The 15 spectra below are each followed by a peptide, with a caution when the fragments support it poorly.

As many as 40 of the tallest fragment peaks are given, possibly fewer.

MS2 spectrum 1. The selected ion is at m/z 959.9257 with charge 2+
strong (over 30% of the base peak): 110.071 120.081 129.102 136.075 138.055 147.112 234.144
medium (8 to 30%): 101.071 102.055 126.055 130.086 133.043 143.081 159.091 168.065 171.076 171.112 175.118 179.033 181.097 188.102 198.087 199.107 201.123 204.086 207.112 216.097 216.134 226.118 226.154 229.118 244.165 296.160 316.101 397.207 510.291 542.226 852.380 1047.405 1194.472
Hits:
#1 NTPPTMD[Dehydrated]TDGSYFLYSK (15%)
#2 NTPPTMDTD[Dehydrated]GSYFLYSK (15%)
#3 something else (70%)
The doubt is over which residue is modified.
Fragment ions, assuming the first: 120.081 Imm-F; 129.102 y1-H2O; 130.086 y1-NH3; 136.075 Imm-Y; 147.112 y1; 171.112 int TP-CO; 181.097 int TP-H2O; 188.102 a2; 198.087 b2-H2O; 199.107 int TP; 216.097 b2; 216.134 y2-H2O; 234.144 y2; 296.160 int TPP; 397.207 y3; 510.291 y4; 852.380 y15 2+

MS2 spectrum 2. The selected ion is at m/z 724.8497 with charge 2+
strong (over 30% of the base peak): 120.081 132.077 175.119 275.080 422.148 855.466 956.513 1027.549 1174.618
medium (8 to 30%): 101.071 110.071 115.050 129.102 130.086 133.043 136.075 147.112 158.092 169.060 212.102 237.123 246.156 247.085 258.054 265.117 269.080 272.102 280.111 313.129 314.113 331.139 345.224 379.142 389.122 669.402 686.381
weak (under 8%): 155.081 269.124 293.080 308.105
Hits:
#1 NC[Carbamidomethyl]FATEGPNLVAR (99%)
Modifications: carbamidomethylation on C2; Mass error: -2.0 ppm; Backbone bonds with an ion: 8 of 12; Protein match: Albumin (Alb, P02770)
Fragment ions: 120.081 Imm-F; 133.043 Imm-C(cam); 155.081 int GP; 158.092 y1-NH3; 175.119 y1; 212.102 int PN; 246.156 y2; 247.085 a2; 258.054 b2-NH3; 269.124 int GPN; 275.080 b2; 280.111 int C[Carbamidomethyl]F-CO; 308.105 int C[Carbamidomethyl]F; 345.224 y3; 379.142 int C[Carbamidomethyl]FA; 422.148 b3; 669.402 y6; 855.466 y8; 956.513 y9; 1027.549 y10; 1174.618 y11

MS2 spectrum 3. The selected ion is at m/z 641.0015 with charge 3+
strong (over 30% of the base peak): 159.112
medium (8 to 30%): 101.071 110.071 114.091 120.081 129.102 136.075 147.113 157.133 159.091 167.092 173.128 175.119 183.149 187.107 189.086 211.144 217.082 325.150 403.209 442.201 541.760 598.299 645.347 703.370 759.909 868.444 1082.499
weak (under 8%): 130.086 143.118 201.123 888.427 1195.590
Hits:
#1 SVSELPILH[Carbamidomethyl]QDWLNGR (75%)
#2 something else (25%)
Fragment ions: 101.071 Imm-Q; 110.071 Imm-H; 159.091 Imm-W; 159.112 a2; 175.119 y1; 183.149 int LP-CO; 187.107 b2; 189.086 int SE-CO; 211.144 int LP; 217.082 int SE; 541.760 y8 2+; 598.299 y9 2+; 645.347 y5; 703.370 y11 2+; 759.909 y12 2+; 888.427 y7; 1082.499 y8; 1195.590 y9

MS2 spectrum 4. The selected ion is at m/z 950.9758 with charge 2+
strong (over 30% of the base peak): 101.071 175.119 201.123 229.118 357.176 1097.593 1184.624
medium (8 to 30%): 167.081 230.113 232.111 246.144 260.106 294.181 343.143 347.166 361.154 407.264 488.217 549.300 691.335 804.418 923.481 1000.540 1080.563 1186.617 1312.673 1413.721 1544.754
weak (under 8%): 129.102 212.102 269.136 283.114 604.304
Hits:
#1 DIQMTQSPPVLSASVGDR (99%)
Modifications: none; Mass error: +0.5 ppm; Backbone bonds with an ion: 12 of 17; Protein match: Ig-like domain-containing protein (A0ABK0L674)
Fragment ions: 101.071 Imm-Q; 175.119 y1; 201.123 a2; 212.102 int TQ-H2O; 229.118 b2; 230.113 int TQ; 232.111 int QM-CO; 260.106 int QM; 294.181 int PPV; 343.143 int QMT-H2O; 347.166 y3; 357.176 b3; 361.154 int QMT; 407.264 int PPVL; 488.217 b4; 549.300 y11 2+; 604.304 y6; 691.335 y7; 804.418 y8; 1000.540 y10; 1080.563 y11-NH3; 1097.593 y11; 1184.624 y12; 1312.673 y13; 1413.721 y14

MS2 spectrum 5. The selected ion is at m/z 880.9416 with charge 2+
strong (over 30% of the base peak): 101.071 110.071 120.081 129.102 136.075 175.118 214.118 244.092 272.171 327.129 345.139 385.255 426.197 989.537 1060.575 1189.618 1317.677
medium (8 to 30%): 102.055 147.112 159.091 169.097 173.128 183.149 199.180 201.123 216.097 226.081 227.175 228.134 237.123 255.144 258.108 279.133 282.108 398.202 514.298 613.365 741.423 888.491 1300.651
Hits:
#1 [Carbamidomethyl]-ADTVQEATFQVELPR (70%)
#2 something else (30%)
Fragment ions: 101.071 a1; 102.055 Imm-E; 120.081 Imm-F; 173.128 int TV-CO; 175.118 y1; 201.123 int TV; 216.097 a2; 226.081 b2-H2O; 228.134 int VQ; 244.092 b2; 255.144 y2-NH3; 258.108 int QE; 272.171 y2; 327.129 b3-H2O; 345.139 b3; 385.255 y3; 426.197 b4-H2O; 514.298 y4; 613.365 y5; 741.423 y6; 888.491 y7; 989.537 y8; 1060.575 y9; 1189.618 y10; 1300.651 y11-NH3; 1317.677 y11

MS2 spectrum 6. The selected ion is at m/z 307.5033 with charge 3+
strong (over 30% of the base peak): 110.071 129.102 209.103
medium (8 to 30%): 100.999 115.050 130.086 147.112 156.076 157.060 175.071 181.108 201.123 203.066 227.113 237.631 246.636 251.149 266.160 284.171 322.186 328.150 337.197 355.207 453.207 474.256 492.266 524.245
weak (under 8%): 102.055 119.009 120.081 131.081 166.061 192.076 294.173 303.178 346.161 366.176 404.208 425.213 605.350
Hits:
#1 LSDLHAHK (99%)
Modifications: none; Mass error: +0.5 ppm; Backbone bonds with an ion: 7 of 7
Fragment ions: 110.071 Imm-H; 129.102 y1-H2O; 130.086 y1-NH3; 147.112 y1; 201.123 b2; 246.636 y4 2+; 266.160 y2-H2O; 284.171 y2; 303.178 y5 2+; 322.186 int LHA; 337.197 y3-H2O; 346.161 int HAH; 355.207 y3; 366.176 int DLH; 404.208 y7 2+; 453.207 int SDLH; 474.256 y4-H2O; 492.266 y4; 605.350 y5

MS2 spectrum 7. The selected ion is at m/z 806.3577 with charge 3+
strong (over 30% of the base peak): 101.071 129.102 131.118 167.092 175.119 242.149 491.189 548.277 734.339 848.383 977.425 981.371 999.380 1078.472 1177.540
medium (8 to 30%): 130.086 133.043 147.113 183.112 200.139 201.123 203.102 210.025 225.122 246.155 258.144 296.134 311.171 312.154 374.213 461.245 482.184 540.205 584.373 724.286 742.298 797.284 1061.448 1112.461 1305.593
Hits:
#1 C[Carbamidomethyl]PH[Carbamidomethyl]TEDTTIQVTENGESSQAR (40%)
#2 C[Carbamidomethyl]PHTE[Carbamidomethyl]DTTIQVTENGESSQAR (10%)
#3 C[Carbamidomethyl]PHTED[Carbamidomethyl]TTIQVTENGESSQAR (10%)
#4 [Carbamidomethyl]-C[Carbamidomethyl]PHTEDTTIQVTENGESSQAR (5%)
#5 something else (35%)
The doubt is over which residue is modified.
Fragment ions, assuming the first: 101.071 Imm-Q; 133.043 a1; 175.119 y1; 183.112 int VT-H2O; 201.123 int VT; 203.102 int TT; 242.149 int IQ; 246.155 y2; 296.134 int H[Carbamidomethyl]T; 374.213 y3; 461.245 y4; 491.189 b8-H2O 2+; 540.205 int H[Carbamidomethyl]TED; 548.277 y5; 734.339 y7; 797.284 b6; 848.383 y8; 977.425 y9; 981.371 b8-H2O; 999.380 b8; 1061.448 y10-NH3; 1078.472 y10; 1112.461 b9; 1177.540 y11; 1305.593 y12

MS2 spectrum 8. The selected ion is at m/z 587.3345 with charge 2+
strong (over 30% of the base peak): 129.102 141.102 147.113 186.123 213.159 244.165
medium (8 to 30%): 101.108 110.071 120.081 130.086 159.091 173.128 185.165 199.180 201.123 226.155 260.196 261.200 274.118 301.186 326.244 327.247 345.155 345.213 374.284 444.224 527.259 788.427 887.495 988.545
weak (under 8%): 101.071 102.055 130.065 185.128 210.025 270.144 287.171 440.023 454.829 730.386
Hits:
#1 [Carbamidomethyl]-KTVSWAVTPK (70%)
#2 K[Carbamidomethyl]TVSWAVTPK (20%)
The doubt is over which residue is modified.
Fragment ions, assuming the first: 101.108 Imm-K; 129.102 y1-H2O; 130.086 y1-NH3; 147.113 y1; 159.091 Imm-W; 186.123 b1; 226.155 y2-H2O; 244.165 y2; 270.144 b2-NH3; 287.171 b2; 345.155 int SWA; 345.213 y3; 444.224 int VSWA; 730.386 b6; 788.427 y7; 887.495 y8; 988.545 y9

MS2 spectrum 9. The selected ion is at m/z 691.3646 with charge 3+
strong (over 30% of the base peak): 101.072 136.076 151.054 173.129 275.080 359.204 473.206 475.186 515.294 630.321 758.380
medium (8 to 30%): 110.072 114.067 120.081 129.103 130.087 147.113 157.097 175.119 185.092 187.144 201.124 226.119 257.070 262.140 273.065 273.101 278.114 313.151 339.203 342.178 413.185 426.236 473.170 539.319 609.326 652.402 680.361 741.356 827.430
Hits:
#1 SPQLLIYNANSLQN[Deamidated]GVPSR (99%)
Modifications: deamidation on N14; Mass error: +1.0 ppm; Backbone bonds with an ion: 10 of 18
Fragment ions: 101.072 Imm-Q; 136.076 Imm-Y; 157.097 a2; 175.119 y1; 185.092 b2; 313.151 b3; 339.203 int PQL; 342.178 y3-NH3; 359.204 y3; 426.236 b4; 515.294 y5; 539.319 b5; 630.321 y6; 652.402 b6; 741.356 y7-NH3; 758.380 y7

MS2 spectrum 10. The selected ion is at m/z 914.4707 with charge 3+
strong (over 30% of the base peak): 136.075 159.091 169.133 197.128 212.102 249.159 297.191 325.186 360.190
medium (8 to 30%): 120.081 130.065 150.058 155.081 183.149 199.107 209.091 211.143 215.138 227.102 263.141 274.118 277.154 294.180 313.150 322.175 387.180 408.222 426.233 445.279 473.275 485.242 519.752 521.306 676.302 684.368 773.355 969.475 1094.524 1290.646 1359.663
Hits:
#1 EPLPPPSAHADPVSWITPGGLPVYIM (60%)
#2 something else (40%)
Fragment ions: 136.075 Imm-Y; 150.058 y1; 159.091 Imm-W; 199.107 a2; 209.091 b2-H2O; 212.102 int PGG; 227.102 b2; 263.141 y2; 313.150 int TPGG; 322.175 b3-H2O; 325.186 int PGGL; 360.190 int PVY; 473.275 int LPVY; 521.306 int PGGLPV; 684.368 int PVSWIT; 1094.524 b11-H2O; 1290.646 b13-H2O

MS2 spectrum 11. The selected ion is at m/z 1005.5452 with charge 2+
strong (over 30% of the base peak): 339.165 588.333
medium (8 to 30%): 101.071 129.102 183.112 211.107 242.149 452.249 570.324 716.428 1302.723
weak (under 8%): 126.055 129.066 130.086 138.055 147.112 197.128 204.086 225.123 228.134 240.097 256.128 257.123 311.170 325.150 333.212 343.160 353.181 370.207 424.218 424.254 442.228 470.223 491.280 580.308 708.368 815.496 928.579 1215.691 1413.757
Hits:
#1 QVQ[Ammonia-loss]LQQSGTELVKPASSVK (45%)
#2 QVQLQQ[Ammonia-loss]SGTELVKPASSVK (15%)
#3 QVQLQ[Ammonia-loss]QSGTELVKPASSVK (5%)
#4 Q[Ammonia-loss]VQLQQSGTELVKPASSVK (5%)
#5 something else (30%)
The doubt is over which residue is modified.
Fragment ions, assuming the first: 101.071 a1; 129.102 y1-H2O; 130.086 y1-NH3; 147.112 y1; 197.128 int Q[Ammonia-loss]L-CO; 211.107 b2-NH3; 225.123 int Q[Ammonia-loss]L; 228.134 b2; 242.149 int LQ; 256.128 int PAS; 257.123 int QQ; 311.170 a3; 333.212 y3; 339.165 b3; 343.160 int PASS; 353.181 int Q[Ammonia-loss]LQ; 370.207 int LQQ; 424.254 a4; 442.228 int PASSV; 452.249 b4; 491.280 y5; 570.324 y6-H2O; 580.308 b5; 588.333 y6; 708.368 b6; 716.428 y7; 815.496 y8; 928.579 y9; 1215.691 y12; 1302.723 y13; 1413.757 y14-NH3

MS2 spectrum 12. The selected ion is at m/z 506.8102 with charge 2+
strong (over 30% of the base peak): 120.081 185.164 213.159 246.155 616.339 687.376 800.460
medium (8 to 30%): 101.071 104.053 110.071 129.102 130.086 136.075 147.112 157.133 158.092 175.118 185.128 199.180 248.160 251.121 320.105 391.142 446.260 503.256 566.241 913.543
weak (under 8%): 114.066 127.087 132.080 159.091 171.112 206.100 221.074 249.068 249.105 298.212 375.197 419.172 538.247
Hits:
#1 VLIALQEAR (99%)
Modifications: none; Mass error: -1.8 ppm; Backbone bonds with an ion: 8 of 8; Protein match: Complement C3 (C3, P01026)
Fragment ions: 101.071 Imm-Q; 157.133 int IA-CO; 158.092 y1-NH3; 175.118 y1; 185.128 int IA; 185.164 a2; 213.159 b2; 246.155 y2; 298.212 int LIA; 375.197 y3; 503.256 y4; 616.339 y5; 687.376 y6; 800.460 y7; 913.543 y8

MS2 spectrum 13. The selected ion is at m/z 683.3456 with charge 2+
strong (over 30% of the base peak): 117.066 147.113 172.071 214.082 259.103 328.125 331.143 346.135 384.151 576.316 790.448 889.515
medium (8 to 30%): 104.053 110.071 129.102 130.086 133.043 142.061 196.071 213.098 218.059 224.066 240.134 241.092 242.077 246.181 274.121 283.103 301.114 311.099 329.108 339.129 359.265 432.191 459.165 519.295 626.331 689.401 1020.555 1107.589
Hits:
#1 [Carbamidomethyl]-SNSMVTLGC[Carbamidomethyl]LVK (70%)
#2 something else (30%)
Fragment ions: 104.053 Imm-M; 117.066 a1; 129.102 y1-H2O; 130.086 y1-NH3; 133.043 Imm-C(cam); 147.113 y1; 218.059 int GC[Carbamidomethyl]; 241.092 b2-H2O; 242.077 b2-NH3; 246.181 y2; 259.103 b2; 274.121 int C[Carbamidomethyl]L; 328.125 b3-H2O; 329.108 b3-NH3; 331.143 int LGC[Carbamidomethyl]; 346.135 b3; 359.265 y3; 432.191 int NSMV; 459.165 b4-H2O; 519.295 y4; 576.316 y5; 689.401 y6; 790.448 y7; 889.515 y8; 1020.555 y9; 1107.589 y10

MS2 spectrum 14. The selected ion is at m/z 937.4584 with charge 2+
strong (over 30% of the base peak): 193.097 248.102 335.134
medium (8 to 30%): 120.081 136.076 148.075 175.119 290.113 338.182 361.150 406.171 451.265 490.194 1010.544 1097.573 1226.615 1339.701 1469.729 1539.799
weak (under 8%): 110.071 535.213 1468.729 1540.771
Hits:
#1 [Carbamidomethyl]-YNAELESGNQFLLYR (70%)
#2 something else (30%)
Fragment ions: 120.081 Imm-F; 136.076 Imm-Y; 175.119 y1; 193.097 a1; 335.134 b2; 338.182 y2; 406.171 b3; 451.265 y3; 535.213 b4; 1010.544 y8; 1097.573 y9; 1226.615 y10; 1339.701 y11; 1468.729 y12; 1469.729 y12 isotope

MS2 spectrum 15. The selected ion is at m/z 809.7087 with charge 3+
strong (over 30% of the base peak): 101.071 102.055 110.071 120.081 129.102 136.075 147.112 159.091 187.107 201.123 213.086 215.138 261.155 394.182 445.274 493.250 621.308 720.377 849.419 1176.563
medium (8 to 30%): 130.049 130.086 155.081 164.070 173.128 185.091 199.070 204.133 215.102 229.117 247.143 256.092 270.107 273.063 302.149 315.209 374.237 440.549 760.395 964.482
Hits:
#1 [Carbamidomethyl]-AQHVQVEEGSEPDGFWEALGGK (70%)
#2 something else (30%)
Fragment ions: 101.071 a1; 102.055 Imm-E; 110.071 Imm-H; 120.081 Imm-F; 129.102 y1-H2O; 130.086 y1-NH3; 147.112 y1; 159.091 Imm-W; 185.091 int PD-CO; 187.107 y2-NH3; 201.123 int VE-CO; 204.133 y2; 213.086 int PD; 229.117 int VE; 261.155 y3; 270.107 int PDG; 302.149 b5-H2O 2+; 374.237 y4; 394.182 b3; 445.274 y5; 493.250 b4; 621.308 b5; 720.377 b6; 760.395 y7; 849.419 b7; 964.482 y9; 1176.563 y11

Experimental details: Derived from Rattus norvegicus. Digestion: trypsin.